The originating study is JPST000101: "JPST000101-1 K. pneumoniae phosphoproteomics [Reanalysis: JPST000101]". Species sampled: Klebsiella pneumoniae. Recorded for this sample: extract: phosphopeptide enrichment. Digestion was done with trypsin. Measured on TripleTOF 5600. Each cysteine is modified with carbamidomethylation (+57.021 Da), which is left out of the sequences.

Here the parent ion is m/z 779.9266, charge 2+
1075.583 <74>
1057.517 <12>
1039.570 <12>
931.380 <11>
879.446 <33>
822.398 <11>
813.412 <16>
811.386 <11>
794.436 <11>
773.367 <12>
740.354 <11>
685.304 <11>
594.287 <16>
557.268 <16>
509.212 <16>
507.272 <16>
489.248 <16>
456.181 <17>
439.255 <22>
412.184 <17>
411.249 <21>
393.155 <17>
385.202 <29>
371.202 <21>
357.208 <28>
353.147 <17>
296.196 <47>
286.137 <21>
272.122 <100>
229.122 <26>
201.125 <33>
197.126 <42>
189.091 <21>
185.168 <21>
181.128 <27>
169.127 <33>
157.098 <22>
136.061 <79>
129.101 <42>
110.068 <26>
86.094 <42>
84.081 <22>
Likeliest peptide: GVDLVPVVADSTSTAK
Confidence in the match: 90%
Error: +8.7 ppm
Explained intensity: 44%
Fragment matches: 507.272: y5; 879.446: y9; 1075.583: y11; 157.098: b2; 272.122: b3; 385.202: b4; 201.125: y2-NH3; 129.101: a2; 286.137: internal VAD; 296.196: internal VPV; 84.081: K-NH3 immonium; 86.094: L/I immonium